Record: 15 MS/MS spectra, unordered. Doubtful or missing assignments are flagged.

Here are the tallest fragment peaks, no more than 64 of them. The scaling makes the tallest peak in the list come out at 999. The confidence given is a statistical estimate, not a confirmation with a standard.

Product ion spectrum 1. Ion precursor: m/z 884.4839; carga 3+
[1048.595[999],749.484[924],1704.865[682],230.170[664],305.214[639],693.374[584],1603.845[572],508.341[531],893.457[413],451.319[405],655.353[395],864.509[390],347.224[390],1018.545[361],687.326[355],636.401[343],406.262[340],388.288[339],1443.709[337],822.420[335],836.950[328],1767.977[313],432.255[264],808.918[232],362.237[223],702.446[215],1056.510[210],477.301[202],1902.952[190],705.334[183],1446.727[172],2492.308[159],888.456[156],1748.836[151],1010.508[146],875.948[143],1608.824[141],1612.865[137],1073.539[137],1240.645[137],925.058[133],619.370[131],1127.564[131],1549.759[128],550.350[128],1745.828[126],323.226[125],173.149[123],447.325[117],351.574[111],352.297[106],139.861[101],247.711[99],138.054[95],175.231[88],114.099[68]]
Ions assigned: 451.319 -> y1 +K[TMTpro]; 508.341 -> y2 +G; 636.401 -> y3 +Q; 749.484 -> y4 +L; 864.509 -> y5 +N[Deamidated]; 1048.595 -> y7 +PS; 406.262 -> b1 +[TMTpro]-T; 477.301 -> b2 +A; 693.374 -> b4 +TD; 822.420 -> b5 +E; 893.457 -> b6 +A; 1056.510 -> b7 +Y; 1603.845 -> b9 +K[TMTpro]D; 1902.952 -> b12 +PSN[Deamidated]; 619.370 -> y3-NH3; 550.350 -> a3; 305.214 -> tag ion
Candidate: [TMTpro]-TATDEAYK[TMTpro]DPSN[Deamidated]LQGK[TMTpro]
Probability correct: 99%
Other possibilities: none in contention
Elemental formula: C97[13C]21H190N22[15N]6O39; Bond coverage: 12 of 15; Protein's organism: Mus musculus; Observed mass: 2650.430 Da; Order taken from the database: T3-D4, K8-D9, P10-S11

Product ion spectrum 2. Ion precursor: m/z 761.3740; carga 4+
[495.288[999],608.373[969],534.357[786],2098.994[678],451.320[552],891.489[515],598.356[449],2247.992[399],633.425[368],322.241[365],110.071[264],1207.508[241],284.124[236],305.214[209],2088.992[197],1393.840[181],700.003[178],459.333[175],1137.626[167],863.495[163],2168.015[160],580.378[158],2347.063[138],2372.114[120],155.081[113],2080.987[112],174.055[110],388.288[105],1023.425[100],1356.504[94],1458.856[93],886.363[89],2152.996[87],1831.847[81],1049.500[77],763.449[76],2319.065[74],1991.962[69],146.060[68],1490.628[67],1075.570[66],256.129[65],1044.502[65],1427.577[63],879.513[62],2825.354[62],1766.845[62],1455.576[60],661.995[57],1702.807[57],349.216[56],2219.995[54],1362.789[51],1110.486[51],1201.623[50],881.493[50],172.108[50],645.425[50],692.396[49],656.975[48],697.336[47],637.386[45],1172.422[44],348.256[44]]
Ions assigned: 451.320 -> y1 +K[+304.2071]; 598.356 -> y2 +M[+15.9949]; 349.216 -> y3 2+ +V; 495.288 -> b1 +[+304.2071]-W[+3.9949]; 608.373 -> b2 +L; 891.489 -> b5 +PGE; 1075.570 -> b7 +PS; 1049.500 -> b15 2+; 700.003 -> b15 3+; 534.357 -> y2-CH4SO; 633.425 -> y3-CH4SO; 881.493 -> y5-CH4SO; 1766.845 -> y12-CH4SO; 580.378 -> a2; 863.495 -> a5; 284.124 -> internal PGE; 110.071 -> immonium H; 305.214 -> tag ion
Candidate: [+304.2071]-W[+3.9949]LPGEPSHENNRQEDC[+45.9877]VVM[+15.9949]K[+304.2071]
Probability correct: 40%
Other possibilities: none in contention
Observed mass: 3041.467 Da

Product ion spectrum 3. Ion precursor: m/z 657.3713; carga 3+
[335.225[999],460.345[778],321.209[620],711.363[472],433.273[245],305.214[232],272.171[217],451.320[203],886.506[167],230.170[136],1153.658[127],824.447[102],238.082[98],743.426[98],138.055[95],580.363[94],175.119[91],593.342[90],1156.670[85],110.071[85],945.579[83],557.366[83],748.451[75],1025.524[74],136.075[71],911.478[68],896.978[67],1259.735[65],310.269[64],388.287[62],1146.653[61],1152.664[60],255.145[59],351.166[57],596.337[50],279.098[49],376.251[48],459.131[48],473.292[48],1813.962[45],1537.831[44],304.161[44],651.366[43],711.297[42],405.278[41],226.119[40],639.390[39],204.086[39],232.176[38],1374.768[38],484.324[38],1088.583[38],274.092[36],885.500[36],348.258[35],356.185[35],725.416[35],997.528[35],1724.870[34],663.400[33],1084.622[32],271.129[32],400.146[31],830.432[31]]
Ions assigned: 175.119 -> y1 +R; 272.171 -> y2 +P; 945.579 -> y5 +P[Oxidation]QK[TMTpro]; 473.292 -> y5 2+; 1146.653 -> y7 +SN; 1259.735 -> y8 +I; 1374.768 -> y9 +D; 1537.831 -> y10 +Y; 433.273 -> b1 +[TMTpro]-Q; 596.337 -> b2 +Y; 711.363 -> b3 +D; 824.447 -> b4 +I; 911.478 -> b5 +S; 1025.524 -> b6 +N; 255.145 -> y2-NH3; 405.278 -> a1; 997.528 -> a6; 651.366 -> parent-H2O 3+; 136.075 -> immonium Y; 305.214 -> tag ion
Candidate: [TMTpro]-QYDISNP[Oxidation]QK[TMTpro]PR
Probability correct: 75%
Other possibilities: none in contention
Observed mass: 1969.092 Da

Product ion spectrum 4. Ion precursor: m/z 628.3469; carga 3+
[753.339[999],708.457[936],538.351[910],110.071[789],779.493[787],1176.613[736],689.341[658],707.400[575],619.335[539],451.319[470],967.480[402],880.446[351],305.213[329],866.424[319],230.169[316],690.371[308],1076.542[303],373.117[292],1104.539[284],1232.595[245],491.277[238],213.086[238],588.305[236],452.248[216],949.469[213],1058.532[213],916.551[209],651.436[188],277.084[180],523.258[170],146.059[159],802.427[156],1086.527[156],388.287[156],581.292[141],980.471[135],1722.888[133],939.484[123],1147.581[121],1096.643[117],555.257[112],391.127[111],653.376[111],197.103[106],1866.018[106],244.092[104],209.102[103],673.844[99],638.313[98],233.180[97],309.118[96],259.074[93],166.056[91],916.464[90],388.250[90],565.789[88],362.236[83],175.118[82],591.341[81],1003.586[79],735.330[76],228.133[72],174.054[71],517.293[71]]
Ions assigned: 451.319 -> y1 +K[TMTpro]; 538.351 -> y2 +S; 651.436 -> y3 +I; 708.457 -> y4 +G; 779.493 -> y5 +A; 916.551 -> y6 +H; 1003.586 -> y7 +S; 362.236 -> b1 +[TMTpro]-G; 491.277 -> b2 +E; 619.335 -> b3 +Q; 690.371 -> b4 +A; 880.446 -> b5 +W[Trp->Kynurenin]; 967.480 -> b6 +S; 1104.539 -> b7 +H; 1232.595 -> b9 +AG; 949.469 -> b6-H2O; 1086.527 -> b7-H2O; 591.341 -> a3; 939.484 -> a6; 1076.542 -> a7; 209.102 -> internal HA; 110.071 -> immonium H; 305.213 -> tag ion
Candidate: [TMTpro]-GEQAW[Trp->Kynurenin]SHAGISK[TMTpro]
Probability correct: 90%
Other possibilities: none in contention
Elemental formula: C70[13C]14H133N19[15N]4O25; Bond coverage: 11 of 11; Protein's organism: Mus musculus; Observed mass: 1882.019 Da; Order taken from the database: none

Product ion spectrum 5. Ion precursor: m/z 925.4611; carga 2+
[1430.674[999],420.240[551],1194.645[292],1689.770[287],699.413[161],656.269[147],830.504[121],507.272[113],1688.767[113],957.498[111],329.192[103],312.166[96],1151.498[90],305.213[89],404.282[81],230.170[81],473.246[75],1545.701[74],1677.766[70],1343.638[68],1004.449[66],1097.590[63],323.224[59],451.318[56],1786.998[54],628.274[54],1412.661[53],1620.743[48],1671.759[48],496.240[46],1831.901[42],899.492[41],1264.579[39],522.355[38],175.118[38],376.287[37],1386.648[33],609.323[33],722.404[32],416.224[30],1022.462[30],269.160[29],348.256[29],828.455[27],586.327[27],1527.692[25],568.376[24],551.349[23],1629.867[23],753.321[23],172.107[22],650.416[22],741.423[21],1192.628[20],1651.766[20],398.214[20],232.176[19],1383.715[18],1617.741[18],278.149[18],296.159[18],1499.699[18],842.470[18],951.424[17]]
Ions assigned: 175.118 -> y1 +R; 329.192 -> y3 +PG; 416.224 -> y4 +S; 473.246 -> y5 +G; 586.327 -> y6 +L; 699.413 -> y7 +L; 828.455 -> y8 +E; 899.492 -> y9 +A; 1097.590 -> y11 +PT; 1194.645 -> y12 +P; 1343.638 -> y13 +C[+45.9877]; 1430.674 -> y14 +S; 420.240 -> b1 +[+304.2071]-N[+0.9840]; 507.272 -> b2 +S; 656.269 -> b3 +C[+45.9877]; 753.321 -> b4 +P; 951.424 -> b6 +PT; 1022.462 -> b7 +A; 1151.498 -> b8 +E; 1264.579 -> b9 +L; 312.166 -> y3-NH3; 398.214 -> y4-H2O; 1412.661 -> y14-H2O; 1004.449 -> b7-H2O; 628.274 -> a3; 278.149 -> internal PPT-H2O; 296.159 -> internal PPT; 496.240 -> internal PPTAE; 609.323 -> internal PPTAEL; 305.213 -> tag ion
Candidate: [+304.2071]-N[+0.9840]SC[+45.9877]PPTAELLGSPGR
Probability correct: 90%
Other possibilities: none in contention
Protein's organism: Mus musculus; Observed mass: 1848.908 Da

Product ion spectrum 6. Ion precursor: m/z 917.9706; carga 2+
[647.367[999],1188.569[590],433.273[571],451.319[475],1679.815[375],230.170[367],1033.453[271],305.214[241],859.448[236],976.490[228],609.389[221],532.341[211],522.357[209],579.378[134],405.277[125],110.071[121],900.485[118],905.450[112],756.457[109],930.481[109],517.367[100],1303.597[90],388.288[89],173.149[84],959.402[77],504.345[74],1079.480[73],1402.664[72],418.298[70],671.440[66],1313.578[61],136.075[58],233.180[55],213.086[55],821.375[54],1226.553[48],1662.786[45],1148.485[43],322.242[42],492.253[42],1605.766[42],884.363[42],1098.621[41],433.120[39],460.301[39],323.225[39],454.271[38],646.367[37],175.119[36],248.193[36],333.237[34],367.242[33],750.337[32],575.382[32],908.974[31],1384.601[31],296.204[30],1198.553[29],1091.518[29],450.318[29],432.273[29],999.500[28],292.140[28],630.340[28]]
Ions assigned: 451.319 -> y1 +K[+304.2071]; 522.357 -> y2 +A; 609.389 -> y3 +S; 756.457 -> y4 +F; 905.450 -> y5 +C[+45.9877]; 976.490 -> y6 +A; 1091.518 -> y7 +D; 1188.569 -> y8 +P; 1303.597 -> y9 +D; 1402.664 -> y10 +V; 433.273 -> b1 +[+304.2071]-Q; 532.341 -> b2 +V; 647.367 -> b3 +D; 859.448 -> b5 +PD; 930.481 -> b6 +A; 1079.480 -> b7 +C[+45.9877]; 1226.553 -> b8 +F; 1313.578 -> b9 +S; 630.340 -> b3-NH3; 405.277 -> a1; 504.345 -> a2; 1198.553 -> a8; 213.086 -> internal DP; 433.120 -> internal PDAC[+45.9877]; 305.214 -> tag ion
Candidate: [+304.2071]-QVDPDAC[+45.9877]FSAK[+304.2071]
Probability correct: 90%
Other possibilities: none in contention
Protein's organism: Mus musculus; Observed mass: 1833.927 Da

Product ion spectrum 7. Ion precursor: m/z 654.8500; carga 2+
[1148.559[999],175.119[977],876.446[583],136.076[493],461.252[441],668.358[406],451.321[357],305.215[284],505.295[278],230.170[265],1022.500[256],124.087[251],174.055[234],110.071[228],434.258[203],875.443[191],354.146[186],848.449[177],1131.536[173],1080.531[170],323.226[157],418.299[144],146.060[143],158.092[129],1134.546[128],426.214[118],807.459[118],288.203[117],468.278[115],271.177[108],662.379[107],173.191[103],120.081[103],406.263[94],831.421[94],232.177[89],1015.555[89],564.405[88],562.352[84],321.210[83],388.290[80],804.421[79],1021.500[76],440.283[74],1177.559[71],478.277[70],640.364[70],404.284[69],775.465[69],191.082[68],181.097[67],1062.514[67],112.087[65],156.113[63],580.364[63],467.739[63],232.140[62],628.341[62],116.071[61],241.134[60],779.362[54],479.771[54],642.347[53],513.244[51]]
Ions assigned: 175.119 -> y1 +R; 288.203 -> y2 +L; 478.277 -> y3 +W[Trp->Kynurenin]; 875.443 -> y6 +AYY; 434.258 -> b1 +[TMTpro]-E; 505.295 -> b2 +A; 668.358 -> b3 +Y; 831.421 -> b4 +Y; 1021.500 -> b5 +W[Trp->Kynurenin]; 158.092 -> y1-NH3; 271.177 -> y2-NH3; 461.252 -> y3-NH3; 406.263 -> a1; 640.364 -> a3; 112.087 -> immonium R-NH3; 136.076 -> immonium Y; 305.215 -> tag ion
Candidate: [TMTpro]-EAYYW[Trp->Kynurenin]LR
Probability correct: 90%
Other possibilities: none in contention
Elemental formula: C56[13C]7H90N12[15N]2O16; Bond coverage: 6 of 6; Protein's organism: Mus musculus; Observed mass: 1307.685 Da; Order taken from the database: none

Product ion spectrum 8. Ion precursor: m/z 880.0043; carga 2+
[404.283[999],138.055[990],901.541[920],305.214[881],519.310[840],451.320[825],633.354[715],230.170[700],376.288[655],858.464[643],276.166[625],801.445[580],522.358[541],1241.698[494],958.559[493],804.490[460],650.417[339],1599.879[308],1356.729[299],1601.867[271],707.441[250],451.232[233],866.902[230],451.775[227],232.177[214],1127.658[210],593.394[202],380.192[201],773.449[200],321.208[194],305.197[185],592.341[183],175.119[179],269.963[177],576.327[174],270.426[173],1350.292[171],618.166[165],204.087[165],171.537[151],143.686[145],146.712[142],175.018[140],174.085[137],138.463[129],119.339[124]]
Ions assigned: 451.320 -> y1 +K[TMTpro]; 522.358 -> y2 +A; 593.394 -> y3 +A; 650.417 -> y4 +G; 707.441 -> y5 +G; 804.490 -> y6 +P; 901.541 -> y7 +P; 958.559 -> y8 +G; 592.341 -> y11 2+ +GPA; 404.283 -> b1 +[TMTpro]-V; 519.310 -> b2 +D; 576.327 -> b3 +G; 633.354 -> b4 +G; 801.445 -> b6 +PA; 858.464 -> b7 +G; 376.288 -> a1; 773.449 -> a6; 380.192 -> internal PPGGA; 451.232 -> internal PPGGAA; 305.214 -> tag ion
Candidate: [TMTpro]-VDGGPAGPPGGAAK[TMTpro]
Probability correct: 99%
Other possibilities: none in contention
Elemental formula: C65[13C]14H129N17[15N]4O23; Bond coverage: 12 of 13; Protein's organism: Mus musculus; Observed mass: 1757.994 Da; Order taken from the database: P5-A6

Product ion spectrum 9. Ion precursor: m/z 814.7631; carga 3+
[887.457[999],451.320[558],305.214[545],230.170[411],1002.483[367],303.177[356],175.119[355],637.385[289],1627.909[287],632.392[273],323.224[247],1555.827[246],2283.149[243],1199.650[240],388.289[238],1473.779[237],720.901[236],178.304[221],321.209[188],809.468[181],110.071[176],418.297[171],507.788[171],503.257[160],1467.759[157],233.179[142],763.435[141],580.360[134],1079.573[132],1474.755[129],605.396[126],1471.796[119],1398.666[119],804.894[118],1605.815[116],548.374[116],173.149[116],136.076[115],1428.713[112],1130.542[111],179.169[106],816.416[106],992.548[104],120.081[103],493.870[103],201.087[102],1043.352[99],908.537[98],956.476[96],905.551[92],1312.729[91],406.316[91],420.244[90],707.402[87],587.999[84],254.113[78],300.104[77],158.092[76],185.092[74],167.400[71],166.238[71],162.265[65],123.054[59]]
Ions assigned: 175.119 -> y1 +R; 303.177 -> y2 +Q; 503.257 -> y4 +AE; 816.416 -> y7 +IAE; 887.457 -> y8 +A; 1002.483 -> y9 +N[+0.9840]; 1130.542 -> y10 +Q; 1428.713 -> y13 +ANL; 507.788 -> b3 2+ +[+304.2071]-K[+304.2071]QC[+45.9877]; 1199.650 -> b5 +AN; 1312.729 -> b6 +L; 720.901 -> b7 2+ +Q; 1555.827 -> b8 +N[+0.9840]; 158.092 -> y1-NH3; 305.214 -> tag ion
Candidate: [+304.2071]-K[+304.2071]QC[+45.9877]ANLQN[+0.9840]AIAEAEQR
Probability correct: 90%
Other possibilities: none in contention
Protein's organism: Mus musculus; Observed mass: 2441.267 Da

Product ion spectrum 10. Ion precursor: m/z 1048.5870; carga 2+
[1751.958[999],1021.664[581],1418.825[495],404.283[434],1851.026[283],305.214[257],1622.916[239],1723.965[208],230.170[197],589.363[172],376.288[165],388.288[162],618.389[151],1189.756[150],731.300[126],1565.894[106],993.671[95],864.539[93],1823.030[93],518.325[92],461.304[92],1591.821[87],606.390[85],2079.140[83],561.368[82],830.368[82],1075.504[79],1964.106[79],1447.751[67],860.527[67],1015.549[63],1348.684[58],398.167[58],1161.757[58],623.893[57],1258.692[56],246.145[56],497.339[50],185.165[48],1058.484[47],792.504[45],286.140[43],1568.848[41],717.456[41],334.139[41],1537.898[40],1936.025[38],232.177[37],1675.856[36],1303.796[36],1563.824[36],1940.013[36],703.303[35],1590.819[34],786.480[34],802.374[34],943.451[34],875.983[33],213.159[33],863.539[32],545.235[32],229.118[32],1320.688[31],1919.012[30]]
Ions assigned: 246.145 -> y2 +LN; 1075.504 -> y11; 404.283 -> b1 +[TMTpro]-V; 461.304 -> b2 +G; 518.325 -> b3 +G; 589.363 -> b4 +A; 1021.664 -> b5 +K[TMTpro]; 1189.756 -> b7 +PA; 623.893 -> b8 2+ +G; 1303.796 -> b9 +G; 1418.825 -> b10 +D; 1565.894 -> b11 +F; 1622.916 -> b12 +G; 1751.958 -> b13 +E; 1851.026 -> b14 +V; 1964.106 -> b15 +L; 229.118 -> y2-NH3; 1058.484 -> y11-NH3; 1675.856 -> y15-NH3; 376.288 -> a1; 561.368 -> a4; 993.671 -> a5; 1161.757 -> a7; 1537.898 -> a11; 1723.965 -> a13; 1823.030 -> a14; 185.165 -> internal VL-CO; 213.159 -> internal VL; 286.140 -> internal GEV; 334.139 -> internal FGE; 398.167 -> internal PAGGD; 545.235 -> internal PAGGDF; 618.389 -> internal GGAK[TMTpro]; 305.214 -> tag ion
Candidate: [TMTpro]-VGGAK[TMTpro]PAGGDFGEVLN
Probability correct: 99%
Other possibilities: none in contention
Elemental formula: C81[13C]14H152N20[15N]4O28; Bond coverage: 14 of 15; Protein's organism: Mus musculus; Observed mass: 2095.159 Da; Order taken from the database: P6-A7

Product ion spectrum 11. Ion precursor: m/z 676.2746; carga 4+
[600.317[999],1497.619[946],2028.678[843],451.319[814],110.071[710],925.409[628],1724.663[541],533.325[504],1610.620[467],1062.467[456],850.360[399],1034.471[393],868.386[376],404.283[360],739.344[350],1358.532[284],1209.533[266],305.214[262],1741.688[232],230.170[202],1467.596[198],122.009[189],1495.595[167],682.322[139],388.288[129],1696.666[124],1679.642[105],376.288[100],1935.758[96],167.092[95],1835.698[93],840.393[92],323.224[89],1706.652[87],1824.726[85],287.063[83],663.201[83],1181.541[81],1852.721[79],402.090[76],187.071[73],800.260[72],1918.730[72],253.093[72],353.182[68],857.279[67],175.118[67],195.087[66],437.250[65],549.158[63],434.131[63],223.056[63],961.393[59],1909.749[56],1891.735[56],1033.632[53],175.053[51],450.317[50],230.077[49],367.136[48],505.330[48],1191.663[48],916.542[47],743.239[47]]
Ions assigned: 451.319 -> y1 +K[+304.2071]; 600.317 -> y2 +C[+45.9877]; 850.360 -> y4 +TC[+45.9877]; 404.283 -> b1 +[+304.2071]-V; 533.325 -> b2 +E; 682.322 -> b3 +C[+45.9877]; 739.344 -> b4 +G; 868.386 -> b5 +E; 925.409 -> b6 +G; 1062.467 -> b7 +H; 1209.533 -> b8 +F; 1358.532 -> b9 +C[+45.9877]; 1495.595 -> b10 +H; 1610.620 -> b11 +D; 1724.663 -> b12 +N; 1852.721 -> b13 +Q; 961.393 -> y5-NH3; 1706.652 -> b12-H2O; 1835.698 -> b13-NH3; 1935.758 -> b14-H2O; 376.288 -> a1; 505.330 -> a2; 840.393 -> a5; 1034.471 -> a7; 1181.541 -> a8; 1467.596 -> a10; 1696.666 -> a12; 1824.726 -> a13; 167.092 -> internal GH-CO; 187.071 -> internal GE; 195.087 -> internal GH; 230.077 -> internal DN; 253.093 -> internal HD; 287.063 -> internal C[+45.9877]H; 367.136 -> internal HDN; 402.090 -> internal C[+45.9877]HD; 434.131 -> internal HFC[+45.9877]; 549.158 -> internal FC[+45.9877]HD; 110.071 -> immonium H; 305.214 -> tag ion
Candidate: [+304.2071]-VEC[+45.9877]GEGHFC[+45.9877]HDNQTC[+45.9877]C[+45.9877]K[+304.2071]
Probability correct: 90%
Other possibilities: none in contention
Protein's organism: Mus musculus; Observed mass: 2701.069 Da

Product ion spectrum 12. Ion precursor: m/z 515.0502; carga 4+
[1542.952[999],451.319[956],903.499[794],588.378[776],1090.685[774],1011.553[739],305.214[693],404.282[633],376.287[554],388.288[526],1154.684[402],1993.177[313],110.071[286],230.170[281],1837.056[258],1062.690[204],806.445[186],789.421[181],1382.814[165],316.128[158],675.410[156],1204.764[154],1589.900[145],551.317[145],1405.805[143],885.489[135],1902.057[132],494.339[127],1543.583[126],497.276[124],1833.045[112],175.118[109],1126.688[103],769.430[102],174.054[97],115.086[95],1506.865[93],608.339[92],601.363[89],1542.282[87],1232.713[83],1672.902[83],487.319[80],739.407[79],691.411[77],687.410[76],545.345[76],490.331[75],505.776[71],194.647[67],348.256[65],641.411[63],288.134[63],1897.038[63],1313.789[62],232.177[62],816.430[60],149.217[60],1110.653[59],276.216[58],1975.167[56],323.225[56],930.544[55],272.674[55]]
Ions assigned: 451.319 -> y1 +K[TMTpro]; 588.378 -> y2 +H; 806.445 -> y3 +W[Dioxidation]; 903.499 -> y4 +P; 1506.865 -> y8; 404.282 -> b1 +[TMTpro]-V; 551.317 -> b2 +M[Oxidation]; 608.339 -> b3 +G; 1154.684 -> b6 +GGK[TMTpro]; 789.421 -> y3-NH3; 885.489 -> y4-H2O; 1589.900 -> y9-CH4SO; 487.319 -> b2-CH4SO; 601.363 -> b4-CH4SO; 1090.685 -> b6-CH4SO; 1405.805 -> b8-CH4SO; 376.287 -> a1; 1126.688 -> a6; 110.071 -> immonium H; 305.214 -> tag ion
Candidate: [TMTpro]-VM[Oxidation]GGGK[TMTpro]PW[Dioxidation]HK[TMTpro]
Probability correct: 90%
Other possibilities: none in contention
Elemental formula: C74[13C]21H152N18[15N]6O23S; Bond coverage: 7 of 9; Protein's organism: Mus musculus; Observed mass: 2056.172 Da; Order taken from the database: G4-K6

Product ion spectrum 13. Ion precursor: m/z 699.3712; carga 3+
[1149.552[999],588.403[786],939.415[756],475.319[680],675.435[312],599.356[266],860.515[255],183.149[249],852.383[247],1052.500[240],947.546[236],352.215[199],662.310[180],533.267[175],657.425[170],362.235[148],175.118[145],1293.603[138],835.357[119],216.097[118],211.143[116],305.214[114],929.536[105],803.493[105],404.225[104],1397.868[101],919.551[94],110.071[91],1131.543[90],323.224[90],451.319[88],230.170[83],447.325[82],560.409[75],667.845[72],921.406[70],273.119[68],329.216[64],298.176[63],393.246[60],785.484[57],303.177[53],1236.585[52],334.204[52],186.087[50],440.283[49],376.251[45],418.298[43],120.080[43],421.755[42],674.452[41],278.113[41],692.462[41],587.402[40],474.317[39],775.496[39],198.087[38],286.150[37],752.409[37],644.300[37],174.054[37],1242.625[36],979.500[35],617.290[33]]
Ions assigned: 175.118 -> y1 +R; 303.177 -> y2 +Q; 404.225 -> y3 +T; 533.267 -> y4 +E; 662.310 -> y5 +E; 852.383 -> y6 +W[Trp->Kynurenin]; 939.415 -> y7 +S; 1052.500 -> y8 +L; 1149.552 -> y9 +P; 1236.585 -> y10 +S; 1293.603 -> y11 +G; 362.235 -> b1 +[TMTpro]-G; 475.319 -> b2 +L; 588.403 -> b3 +L; 675.435 -> b4 +S; 803.493 -> b5 +Q; 860.515 -> b6 +G; 947.546 -> b7 +S; 286.150 -> y2-NH3; 644.300 -> y5-H2O; 835.357 -> y6-NH3; 921.406 -> y7-H2O; 1131.543 -> y9-H2O; 657.425 -> b4-H2O; 785.484 -> b5-H2O; 929.536 -> b7-H2O; 447.325 -> a2; 560.409 -> a3; 775.496 -> a5; 919.551 -> a7; 183.149 -> internal PL-CO; 186.087 -> internal QG; 198.087 -> internal SQ-H2O; 211.143 -> internal PL; 216.097 -> internal SQ; 273.119 -> internal SQG; 278.113 -> internal SW[Trp->Kynurenin]; 298.176 -> internal SPL; 617.290 -> internal PLSW[Trp->Kynurenin]E; 305.214 -> tag ion
Candidate: [TMTpro]-GLLSQGSPLSW[Trp->Kynurenin]EETQR
Probability correct: 90%
Other possibilities: none in contention
Elemental formula: C84[13C]7H147N23[15N]2O31; Bond coverage: 15 of 15; Observed mass: 2095.092 Da; Order taken from the database: none

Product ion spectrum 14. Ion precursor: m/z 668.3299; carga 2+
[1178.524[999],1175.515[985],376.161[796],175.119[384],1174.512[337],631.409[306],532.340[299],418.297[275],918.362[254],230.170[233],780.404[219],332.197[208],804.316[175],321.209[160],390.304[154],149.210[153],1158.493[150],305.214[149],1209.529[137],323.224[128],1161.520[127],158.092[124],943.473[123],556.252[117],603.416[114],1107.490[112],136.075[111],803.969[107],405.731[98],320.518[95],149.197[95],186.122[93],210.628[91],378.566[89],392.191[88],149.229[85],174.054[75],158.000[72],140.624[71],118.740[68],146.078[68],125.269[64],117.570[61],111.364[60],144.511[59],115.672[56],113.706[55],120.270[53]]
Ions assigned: 175.119 -> y1 +R; 556.252 -> y3 +YW[+31.9898]; 804.316 -> y5 +VC[+45.9877]; 918.362 -> y6 +N; 418.297 -> b1 +[+304.2071]-I; 532.340 -> b2 +N; 631.409 -> b3 +V; 780.404 -> b4 +C[+45.9877]; 943.473 -> b5 +Y; 158.092 -> y1-NH3; 376.161 -> y2-NH3; 390.304 -> a1; 603.416 -> a3; 136.075 -> immonium Y; 305.214 -> tag ion
Candidate: [+304.2071]-INVC[+45.9877]YW[+31.9898]R
Probability correct: 40%
Other possibilities: none in contention
Observed mass: 1334.645 Da

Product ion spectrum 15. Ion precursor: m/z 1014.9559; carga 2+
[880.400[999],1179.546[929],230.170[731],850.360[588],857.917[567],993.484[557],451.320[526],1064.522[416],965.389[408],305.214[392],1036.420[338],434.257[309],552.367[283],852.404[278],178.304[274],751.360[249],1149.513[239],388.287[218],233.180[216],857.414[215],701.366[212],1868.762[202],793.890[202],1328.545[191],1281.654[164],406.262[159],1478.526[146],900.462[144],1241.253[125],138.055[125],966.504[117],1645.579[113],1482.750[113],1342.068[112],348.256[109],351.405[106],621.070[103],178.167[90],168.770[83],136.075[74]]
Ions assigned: 451.320 -> y1 +K[+304.2071]; 552.367 -> y2 +T; 701.366 -> y3 +C[+45.9877]; 850.360 -> y4 +C[+45.9877]; 965.389 -> y5 +D; 1036.420 -> y6 +A; 1149.513 -> y7 +L; 434.257 -> b1 +[+304.2071]-E; 751.360 -> b4 +N[-17.0265]YG; 880.400 -> b5 +E; 993.484 -> b6 +L; 1064.522 -> b7 +A; 1179.546 -> b8 +D; 1328.545 -> b9 +C[+45.9877]; 406.262 -> a1; 852.404 -> a5; 136.075 -> immonium Y; 305.214 -> tag ion
Candidate: [+304.2071]-EN[-17.0265]YGELADC[+45.9877]C[+45.9877]TK[+304.2071]
Probability correct: 40%
Other possibilities: none in contention
Observed mass: 2027.897 Da

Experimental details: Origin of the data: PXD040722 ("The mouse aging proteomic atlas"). Derived from Mus musculus. Enzymatic digestion was performed using trypsin. Mass spectrometer used: Orbitrap Fusion Lumos.